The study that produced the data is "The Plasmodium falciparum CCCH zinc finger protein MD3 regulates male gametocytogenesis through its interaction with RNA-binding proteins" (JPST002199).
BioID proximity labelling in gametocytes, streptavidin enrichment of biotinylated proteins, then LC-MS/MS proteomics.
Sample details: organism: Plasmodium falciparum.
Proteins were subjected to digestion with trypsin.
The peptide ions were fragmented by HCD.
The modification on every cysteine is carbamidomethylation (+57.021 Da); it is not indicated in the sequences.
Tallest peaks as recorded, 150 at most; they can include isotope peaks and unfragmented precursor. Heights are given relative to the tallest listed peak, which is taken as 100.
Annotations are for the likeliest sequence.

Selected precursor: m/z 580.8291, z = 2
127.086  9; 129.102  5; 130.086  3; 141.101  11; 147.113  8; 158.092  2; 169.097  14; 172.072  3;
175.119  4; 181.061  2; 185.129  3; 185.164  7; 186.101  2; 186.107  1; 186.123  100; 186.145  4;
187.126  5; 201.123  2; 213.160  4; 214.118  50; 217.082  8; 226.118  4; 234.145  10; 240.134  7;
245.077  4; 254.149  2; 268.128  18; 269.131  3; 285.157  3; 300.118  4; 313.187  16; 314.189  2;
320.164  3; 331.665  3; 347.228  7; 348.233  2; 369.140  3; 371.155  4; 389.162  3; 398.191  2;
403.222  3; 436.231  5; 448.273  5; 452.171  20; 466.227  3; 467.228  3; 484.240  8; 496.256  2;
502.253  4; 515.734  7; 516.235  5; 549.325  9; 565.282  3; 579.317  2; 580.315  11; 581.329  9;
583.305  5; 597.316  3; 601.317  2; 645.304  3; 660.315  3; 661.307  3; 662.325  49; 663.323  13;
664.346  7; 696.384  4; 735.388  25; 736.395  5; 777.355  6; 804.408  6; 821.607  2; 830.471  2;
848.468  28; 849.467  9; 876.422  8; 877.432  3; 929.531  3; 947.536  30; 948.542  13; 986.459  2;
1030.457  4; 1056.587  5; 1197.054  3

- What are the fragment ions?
  y1-H2O+ = 129.102, y1-NH3+ = 130.086, y1+ = 147.113, internal LA = 185.129, internal VL-CO = 185.164, a2+ = 186.123, a2+ isotope = 187.126, internal IS = 201.123, internal VL = 213.160, b2+ = 214.118, internal DT = 217.082, y2+ = 234.145, b3+ = 313.187, b3+ isotope = 314.189, y3+ = 347.228, y3+ isotope = 348.233, y4+ = 448.273, y5+ = 549.325, y6+ = 664.346, y7+ = 735.388, y7+ isotope = 736.395, y8-H2O+ = 830.471, y8+ = 848.468, y8+ isotope = 849.467, y9-H2O+ = 929.531, y9+ = 947.536, y9+ isotope = 948.542

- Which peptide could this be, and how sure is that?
  #1 NVVLADTTISK - 0.99

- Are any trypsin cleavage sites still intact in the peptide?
  No missed cleavages.